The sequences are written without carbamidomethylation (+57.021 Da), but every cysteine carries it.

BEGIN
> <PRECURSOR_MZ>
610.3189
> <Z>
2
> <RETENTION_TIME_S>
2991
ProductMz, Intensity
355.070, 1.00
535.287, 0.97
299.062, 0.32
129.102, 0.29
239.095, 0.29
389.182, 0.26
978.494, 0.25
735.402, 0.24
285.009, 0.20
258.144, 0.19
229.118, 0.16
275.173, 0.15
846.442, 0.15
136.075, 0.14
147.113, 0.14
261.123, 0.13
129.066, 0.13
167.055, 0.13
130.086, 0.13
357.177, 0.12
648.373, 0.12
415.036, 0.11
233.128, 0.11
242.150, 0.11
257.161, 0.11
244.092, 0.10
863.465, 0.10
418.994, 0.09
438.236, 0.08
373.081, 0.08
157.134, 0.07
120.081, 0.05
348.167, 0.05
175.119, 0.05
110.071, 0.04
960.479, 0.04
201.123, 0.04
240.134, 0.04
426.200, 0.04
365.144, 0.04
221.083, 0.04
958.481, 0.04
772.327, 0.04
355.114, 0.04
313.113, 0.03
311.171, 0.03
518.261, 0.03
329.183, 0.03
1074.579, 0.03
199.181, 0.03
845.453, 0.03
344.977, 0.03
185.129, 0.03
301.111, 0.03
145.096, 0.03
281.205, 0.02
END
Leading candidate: GALDQSLPYQK
Match probability: 0.99
Modified residues: none | Calculated mass: 1218.6245 Da | Share of listed intensity explained: 60% | Backbone bonds with an ion: 9 of 10 | Protein match: dolichyl-diphosphooligosaccharide--protein glycotransferase (LOC101259924, A0A3Q7FQI8) | Location: 471-481
Annotation:
129.07 → b2
129.10 → y1-H2O
130.09 → y1-NH3
136.08 → Y immonium
147.11 → y1
157.13 → internal AL-CO
185.13 → internal AL
201.12 → internal SL
229.12 → internal LD
233.13 → internal PY-CO
242.15 → b3
244.09 → internal DQ
257.16 → y2-H2O
258.14 → y2-NH3
261.12 → internal PY
275.17 → y2
329.18 → a4
357.18 → b4
389.18 → internal PYQ
438.24 → y3
518.26 → y4-NH3
535.29 → y4
648.37 → y5
735.40 → y6
845.45 → y7-H2O
846.44 → y7-NH3
863.47 → y7
960.48 → y8-H2O
978.49 → y8

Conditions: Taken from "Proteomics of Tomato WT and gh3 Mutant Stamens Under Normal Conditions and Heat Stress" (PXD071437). The biological source of the sample is Solanum lycopersicum. The digesting enzyme was trypsin. Spectrometer: Q Exactive.